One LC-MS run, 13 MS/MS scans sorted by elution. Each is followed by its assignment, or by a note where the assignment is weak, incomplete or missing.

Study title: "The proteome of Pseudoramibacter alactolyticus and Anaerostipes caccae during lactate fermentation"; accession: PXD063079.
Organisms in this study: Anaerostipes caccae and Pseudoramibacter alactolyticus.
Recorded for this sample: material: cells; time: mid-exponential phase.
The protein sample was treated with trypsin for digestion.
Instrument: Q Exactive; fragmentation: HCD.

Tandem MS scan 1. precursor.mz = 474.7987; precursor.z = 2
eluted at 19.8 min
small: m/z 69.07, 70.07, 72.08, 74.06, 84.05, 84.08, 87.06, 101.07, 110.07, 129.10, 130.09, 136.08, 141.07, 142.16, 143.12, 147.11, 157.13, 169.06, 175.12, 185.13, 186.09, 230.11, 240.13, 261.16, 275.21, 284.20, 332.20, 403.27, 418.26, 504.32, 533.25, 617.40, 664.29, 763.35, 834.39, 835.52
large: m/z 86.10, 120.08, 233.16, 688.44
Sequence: LFALTQKK
Certainty: very high, 99%
Modifications: none
Chemical formula: C45H77N11O11
Precursor mass error: +2.6 ppm
Backbone bonds with an ion: 7 of 7
Source protein: Glucose-1-phosphate adenylyltransferase (glgC, B0M9W0)
Neutral mass: 947.583 Da
Annotation: 74.06 Imm-T, 84.05 Imm-Q-NH3, 84.08 Imm-K-NH3, 86.10 Imm-L/I, 101.07 Imm-Q, 120.08 Imm-F, 129.10 y1-H2O, 130.09 y1-NH3, 147.11 y1, 157.13 int(AL-CO), 185.13 int(AL), 230.11 int(TQ), 233.16 a2, 261.16 b2, 275.21 y2, 332.20 b3, 403.27 y3, 418.26 y7^2+, 504.32 y4, 617.40 y5, 688.44 y6

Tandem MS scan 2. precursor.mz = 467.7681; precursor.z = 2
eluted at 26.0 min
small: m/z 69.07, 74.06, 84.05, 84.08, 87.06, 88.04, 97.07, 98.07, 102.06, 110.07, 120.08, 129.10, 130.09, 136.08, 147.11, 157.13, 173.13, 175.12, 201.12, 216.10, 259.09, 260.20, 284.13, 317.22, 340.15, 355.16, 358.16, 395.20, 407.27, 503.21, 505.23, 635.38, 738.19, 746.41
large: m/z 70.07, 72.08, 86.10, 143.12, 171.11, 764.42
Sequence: AVEEVFIK
Certainty: very high, 99%
Modifications: none
Chemical formula: C44H71N9O13
Precursor mass error: +4.8 ppm
Backbone bonds with an ion: 5 of 7
Source protein: Valine--tRNA ligase (valS, B0M9F8)
Neutral mass: 933.522 Da
Annotation: 72.08 Imm-V, 84.05 Imm-E-H2O, 84.08 Imm-K-NH3, 86.10 Imm-L/I, 102.06 Imm-E, 120.08 Imm-F, 129.10 y1-H2O, 130.09 y1-NH3, 143.12 a2, 147.11 y1, 171.11 b2, 259.09 int(EE), 260.20 y2, 340.15 int(VEE-H2O), 358.16 int(VEE), 407.27 y3, 505.23 int(EEVF), 635.38 y5, 746.41 y6-H2O, 764.42 y6

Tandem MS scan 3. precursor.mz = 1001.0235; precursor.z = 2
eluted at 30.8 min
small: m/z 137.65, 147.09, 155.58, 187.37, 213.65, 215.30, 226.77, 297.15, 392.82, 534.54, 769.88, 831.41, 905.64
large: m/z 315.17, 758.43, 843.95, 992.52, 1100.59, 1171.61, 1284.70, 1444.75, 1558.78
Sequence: NSLKNC[+57.0215]LAVGADHAYLVR
Certainty: high, 90%
Modifications: carbamidomethylation on C6
Chemical formula: C86H141N27O26S
Precursor mass error: +3.1 ppm
Backbone bonds with an ion: 7 of 17
Source protein: Electron transfer flavoprotein small subunit (etfB, B0MCQ5)
Neutral mass: 2000.032 Da
Annotation: 297.15 b3-H2O, 315.17 b3, 758.43 y6, 843.95 y15^2+, 992.52 precursor-NH3^2+, 1100.59 y10, 1171.61 y11, 1284.70 y12, 1444.75 y13, 1558.78 y14

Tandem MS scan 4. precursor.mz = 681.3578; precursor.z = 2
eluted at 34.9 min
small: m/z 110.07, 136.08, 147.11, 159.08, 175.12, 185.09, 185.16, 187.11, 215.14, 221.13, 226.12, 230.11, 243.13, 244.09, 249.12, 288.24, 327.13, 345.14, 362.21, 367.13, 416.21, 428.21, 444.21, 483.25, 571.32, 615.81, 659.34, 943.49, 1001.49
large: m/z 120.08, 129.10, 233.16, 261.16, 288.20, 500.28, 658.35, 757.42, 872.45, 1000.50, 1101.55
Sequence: LFTGADVSAPDLR
Certainty: very high, 99%
Modifications: none
Chemical formula: C60H96N16O20
Precursor mass error: +1.7 ppm
Backbone bonds with an ion: 10 of 12
Source protein: UDP-N-acetylglucosamine 1-carboxyvinyltransferase (murA, B0MHW6)
Neutral mass: 1360.701 Da
Annotation: 120.08 Imm-F, 159.08 int(TG), 175.12 y1, 187.11 int(VS), 221.13 int(FT-CO), 230.11 int(TGA), 233.16 a2, 244.09 int(GAD), 249.12 int(FT), 261.16 b2, 288.20 y2, 345.14 int(TGAD), 362.21 b3, 428.21 y8-NH3^2+, 483.25 y4-NH3, 500.28 y4, 571.32 y5, 615.81 y12-H2O^2+, 658.35 y6, 757.42 y7, 872.45 y8, 943.49 y9, 1000.50 y10, 1101.55 y11

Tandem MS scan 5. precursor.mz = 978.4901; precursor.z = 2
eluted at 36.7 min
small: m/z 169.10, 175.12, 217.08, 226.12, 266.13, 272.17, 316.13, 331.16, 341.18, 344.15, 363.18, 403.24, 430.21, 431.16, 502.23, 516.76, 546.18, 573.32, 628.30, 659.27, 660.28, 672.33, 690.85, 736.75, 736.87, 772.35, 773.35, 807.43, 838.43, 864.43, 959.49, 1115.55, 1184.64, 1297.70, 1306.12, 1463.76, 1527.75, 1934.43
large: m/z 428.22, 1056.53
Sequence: LDDWELKPEVQAEVER
Certainty: very high, 99%
Modifications: none
Chemical formula: C86H134N22O30
Precursor mass error: +1.0 ppm
Backbone bonds with an ion: 8 of 15
Source protein: Trans-2-enoyl-CoA reductase [NADH] (fabV, B0MCC2)
Neutral mass: 1954.966 Da
Annotation: 175.12 y1, 316.13 int(WE), 344.15 b3, 403.24 y3, 428.22 int(EVQA), 431.16 int(DWE), 546.18 int(DDWE), 659.27 b5, 772.35 b6, 864.43 y14^2+, 959.49 y8, 1056.53 y9, 1184.64 y10, 1297.70 y11

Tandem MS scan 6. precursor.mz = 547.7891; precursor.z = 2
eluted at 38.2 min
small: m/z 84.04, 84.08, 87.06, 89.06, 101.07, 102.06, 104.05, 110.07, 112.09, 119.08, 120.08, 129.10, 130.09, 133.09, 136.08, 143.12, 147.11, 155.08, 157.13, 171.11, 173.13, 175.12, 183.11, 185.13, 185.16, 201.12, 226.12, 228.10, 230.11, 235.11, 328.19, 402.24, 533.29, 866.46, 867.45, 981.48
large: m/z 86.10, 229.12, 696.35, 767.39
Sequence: LDVAYMLNR
Certainty: very high, 99%
Modifications: none
Chemical formula: C48H79N13O14S
Precursor mass error: +4.2 ppm
Backbone bonds with an ion: 7 of 8
Source protein: Alpha amylase, catalytic domain protein (ANACAC_00945, B0MC02)
Neutral mass: 1093.564 Da
Annotation: 86.10 Imm-L/I, 87.06 Imm-N, 104.05 Imm-M, 112.09 Imm-R-NH3, 136.08 Imm-Y, 143.12 int(VA-CO), 171.11 int(VA), 175.12 y1, 201.12 a2, 229.12 b2, 235.11 int(AY), 328.19 b3, 402.24 y3, 533.29 y4, 696.35 y5, 767.39 y6, 866.46 y7, 981.48 y8

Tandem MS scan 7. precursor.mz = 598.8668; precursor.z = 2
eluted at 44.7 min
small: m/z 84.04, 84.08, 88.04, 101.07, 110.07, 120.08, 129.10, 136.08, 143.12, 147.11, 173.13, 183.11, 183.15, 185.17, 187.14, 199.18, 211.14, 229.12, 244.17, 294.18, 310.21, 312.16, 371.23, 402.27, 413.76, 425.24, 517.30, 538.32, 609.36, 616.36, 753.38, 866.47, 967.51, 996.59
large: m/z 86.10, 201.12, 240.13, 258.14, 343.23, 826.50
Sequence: VTGIPIVDLAAK
Certainty: very high, 99%
Modifications: none
Chemical formula: C55H97N13O16
Precursor mass error: +1.2 ppm
Backbone bonds with an ion: 7 of 11
Source protein: Carbamoyl phosphate synthase large chain (carB, B0M8Z5)
Neutral mass: 1195.719 Da
Annotation: 84.08 Imm-K-NH3, 86.10 Imm-L/I, 88.04 Imm-D, 129.10 y1-H2O, 147.11 y1, 173.13 a2, 183.11 b2-H2O, 183.15 int(IP-CO), 201.12 b2, 211.14 int(IP), 229.12 int(DL), 240.13 b3-H2O, 258.14 b3, 310.21 int(PIV), 343.23 a4, 371.23 b4, 402.27 y4, 413.76 y8^2+, 425.24 int(PIVD), 517.30 y5, 609.36 int(PIVDLA), 616.36 y6, 826.50 y8

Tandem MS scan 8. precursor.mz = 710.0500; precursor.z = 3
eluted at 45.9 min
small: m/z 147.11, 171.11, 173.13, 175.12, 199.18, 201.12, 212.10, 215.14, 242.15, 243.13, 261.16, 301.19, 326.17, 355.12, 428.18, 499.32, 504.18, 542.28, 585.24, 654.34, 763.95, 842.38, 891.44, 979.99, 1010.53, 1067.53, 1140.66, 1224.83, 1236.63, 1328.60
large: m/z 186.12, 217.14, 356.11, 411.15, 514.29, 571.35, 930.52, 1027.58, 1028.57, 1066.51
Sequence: QEDMVSLGKLPSGGELLINK
Certainty: high, 90%
Modifications: none
Chemical formula: C92H158N24O31S
Precursor mass error: +1.7 ppm
Backbone bonds with an ion: 6 of 19
Source protein: Uncharacterized protein (ANACAC_01344, B0MCQ2)
Neutral mass: 2127.128 Da
Annotation: 147.11 y1, 261.16 y2, 355.12 b3-H2O, 356.11 b3-NH3, 428.18 int(PSGGE), 504.18 b4, 514.29 y10^2+, 542.28 b10-H2O^2+, 585.24 b5-H2O, 930.52 y9, 1027.58 y10, 1140.66 y11

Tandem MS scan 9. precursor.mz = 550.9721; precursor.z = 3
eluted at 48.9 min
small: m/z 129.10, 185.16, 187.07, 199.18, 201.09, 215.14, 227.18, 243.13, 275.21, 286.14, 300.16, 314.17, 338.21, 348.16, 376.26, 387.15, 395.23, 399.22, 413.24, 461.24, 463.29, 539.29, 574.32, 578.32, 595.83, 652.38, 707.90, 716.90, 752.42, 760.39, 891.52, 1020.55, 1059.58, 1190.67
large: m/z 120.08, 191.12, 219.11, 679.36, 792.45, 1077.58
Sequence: FAELLGEVLTDSTKK
Certainty: very high, 99%
Modifications: none
Chemical formula: C74H123N17O25
Precursor mass error: +4.2 ppm
Backbone bonds with an ion: 13 of 14
Source protein: Rubredoxin (ANACAC_03145, B0MI33)
Neutral mass: 1649.894 Da
Annotation: 120.08 Imm-F, 129.10 y1-H2O, 187.07 int(GE), 191.12 a2, 199.18 int(LL-CO), 201.09 int(AE), 215.14 int(LT), 219.11 b2, 227.18 int(LL), 243.13 int(EL), 275.21 y2, 286.14 int(GEV), 300.16 int(LGE), 314.17 int(AEL), 348.16 b3, 376.26 y3, 399.22 int(LGEV), 413.24 int(ELLG), 461.24 b4, 463.29 y4, 539.29 y10^2+, 574.32 b5, 578.32 y5, 595.83 y11^2+, 652.38 y12^2+, 679.36 y6, 707.90 y13-H2O^2+, 716.90 y13^2+, 752.42 y14^2+, 760.39 b7, 792.45 y7, 891.52 y8, 1020.55 y9, 1059.58 y10-H2O, 1077.58 y10, 1190.67 y11

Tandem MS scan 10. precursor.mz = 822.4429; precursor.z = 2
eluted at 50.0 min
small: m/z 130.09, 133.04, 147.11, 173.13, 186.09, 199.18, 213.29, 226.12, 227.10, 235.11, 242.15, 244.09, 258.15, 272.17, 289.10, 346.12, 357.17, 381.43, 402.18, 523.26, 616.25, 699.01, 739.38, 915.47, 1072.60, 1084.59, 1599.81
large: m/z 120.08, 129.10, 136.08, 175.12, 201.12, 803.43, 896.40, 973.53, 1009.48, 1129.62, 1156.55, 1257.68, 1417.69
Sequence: LLC[+57.0215]GAGVGITADILDR
Certainty: high, 90%
Modifications: carbamidomethylation on C3
Chemical formula: C70H122N20O23S
Precursor mass error: +0.0 ppm
Backbone bonds with an ion: 7 of 15
Source protein: Inosine-5'-monophosphate dehydrogenase (guaB, B0MGB3)
Neutral mass: 1642.871 Da
Annotation: 133.04 Imm-C(cam), 175.12 y1, 186.09 int(GAG), 199.18 a2, 289.10 int(C[+57.0215]GA), 346.12 int(C[+57.0215]GAG), 803.43 y7, 973.53 y9, 1072.60 y10, 1129.62 y11, 1257.68 y13, 1417.69 y14

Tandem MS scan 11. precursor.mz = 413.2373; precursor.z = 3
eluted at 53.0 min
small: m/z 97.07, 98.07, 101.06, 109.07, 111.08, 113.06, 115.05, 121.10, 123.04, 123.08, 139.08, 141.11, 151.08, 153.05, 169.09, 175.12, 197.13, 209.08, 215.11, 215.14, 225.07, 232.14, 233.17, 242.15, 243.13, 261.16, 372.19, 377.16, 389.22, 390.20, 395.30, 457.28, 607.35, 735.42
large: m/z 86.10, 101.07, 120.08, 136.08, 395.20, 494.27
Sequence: ELFLQIVYGR
Certainty: very high, 99%
Modifications: none
Chemical formula: C59H92N14O15
Precursor mass error: +2.8 ppm
Backbone bonds with an ion: 8 of 9
Neutral mass: 1236.690 Da
Annotation: 86.10 Imm-L/I, 101.07 Imm-Q, 120.08 Imm-F, 136.08 Imm-Y, 175.12 y1, 215.11 y2-NH3, 215.14 a2, 232.14 y2, 233.17 int(LF-CO), 242.15 int(LQ), 243.13 b2, 261.16 int(LF), 372.19 b3-H2O, 389.22 int(FLQ), 390.20 b3, 395.20 y3, 494.27 y4, 607.35 y5, 735.42 y6

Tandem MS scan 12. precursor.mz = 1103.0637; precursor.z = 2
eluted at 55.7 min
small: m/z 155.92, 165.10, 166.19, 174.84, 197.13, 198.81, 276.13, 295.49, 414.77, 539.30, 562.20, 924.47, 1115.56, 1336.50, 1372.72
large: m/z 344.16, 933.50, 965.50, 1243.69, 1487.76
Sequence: FQPVM[+15.9949]VDEPTVEDTISILR
Certainty: low, 60%
Neutral mass: 2204.113 Da
Annotation: 197.13 int(PV), 276.13 b2, 344.16 int(PVM[+15.9949]), 933.50 y17-CH4SO^2+, 965.50 y17^2+, 1243.69 y11, 1372.72 y12, 1487.76 y13

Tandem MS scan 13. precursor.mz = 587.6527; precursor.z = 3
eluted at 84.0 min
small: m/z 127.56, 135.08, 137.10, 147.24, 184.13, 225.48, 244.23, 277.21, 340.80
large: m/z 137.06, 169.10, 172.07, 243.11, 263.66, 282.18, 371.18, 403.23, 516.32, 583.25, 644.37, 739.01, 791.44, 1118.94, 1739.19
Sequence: GNAPAIFGEIFQLLDR
Certainty: high, 90%
Modifications: none
Chemical formula: C81H125N21O23
Precursor mass error: +6.0 ppm
Backbone bonds with an ion: 6 of 15
Source protein: ATPase family associated with various cellular activities (AAA) (ANACAC_00766, B0MB40)
Neutral mass: 1759.936 Da
Annotation: 172.07 b2, 243.11 b3, 282.18 int(PAI), 403.23 y3, 516.32 y4, 644.37 y5, 791.44 y6